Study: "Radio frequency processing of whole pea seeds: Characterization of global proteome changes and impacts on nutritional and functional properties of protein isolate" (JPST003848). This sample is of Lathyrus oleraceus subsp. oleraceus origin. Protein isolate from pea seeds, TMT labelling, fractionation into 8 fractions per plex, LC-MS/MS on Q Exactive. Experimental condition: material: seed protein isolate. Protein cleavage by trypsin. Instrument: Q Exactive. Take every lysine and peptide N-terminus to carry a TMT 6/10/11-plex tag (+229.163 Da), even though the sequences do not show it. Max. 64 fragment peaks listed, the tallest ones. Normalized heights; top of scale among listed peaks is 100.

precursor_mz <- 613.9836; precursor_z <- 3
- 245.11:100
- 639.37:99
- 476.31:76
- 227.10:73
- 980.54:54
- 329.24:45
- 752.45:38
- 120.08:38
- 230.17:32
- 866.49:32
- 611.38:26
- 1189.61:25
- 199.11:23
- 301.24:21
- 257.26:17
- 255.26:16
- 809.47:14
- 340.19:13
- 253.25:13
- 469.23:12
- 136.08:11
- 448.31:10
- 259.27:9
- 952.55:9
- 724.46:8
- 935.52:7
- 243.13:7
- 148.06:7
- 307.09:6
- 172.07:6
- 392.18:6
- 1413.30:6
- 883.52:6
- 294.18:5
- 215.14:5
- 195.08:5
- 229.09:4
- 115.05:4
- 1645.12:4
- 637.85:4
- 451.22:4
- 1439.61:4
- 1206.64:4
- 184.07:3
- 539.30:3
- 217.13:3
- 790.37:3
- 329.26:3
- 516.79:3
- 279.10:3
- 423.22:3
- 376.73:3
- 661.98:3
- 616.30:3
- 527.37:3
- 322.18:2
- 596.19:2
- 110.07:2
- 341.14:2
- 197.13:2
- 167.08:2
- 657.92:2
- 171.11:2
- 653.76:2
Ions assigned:
148.06 y1
245.11 y2
392.18 y3
329.24 b1
476.31 b2
639.37 b3
752.45 b4
809.47 b5
866.49 b6
980.54 b7
1206.64 b9
227.10 y2-H2O
616.30 y5-H2O
1189.61 b9-NH3
301.24 a1
448.31 a2
611.38 a3
724.46 a4
952.55 a7
115.05 int(GG)
171.11 int(LG)
172.07 int(GN)
215.14 int(EI-CO)
229.09 int(GGN)
243.13 int(EI)
322.18 int(PEI-H2O)
340.19 int(PEI)
341.14 int(NPE)
469.23 int(PEIE)
120.08 imm F
136.08 imm Y
230.17 cleaved tag
Candidate: VFYLGGNPEIEFPE
Reliability: 99%
Competing matches: none close
Modified residues: only the fixed ones; Molecular formula: C85[13C]4H127N16[15N]O25; Theoretical neutral mass: 1838.9294 Da; Precursor error: -0.2 ppm; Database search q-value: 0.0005; Precursor neutral mass: 1838.929 Da; Residues whose order the peaks leave open: P8-E9, I10-E11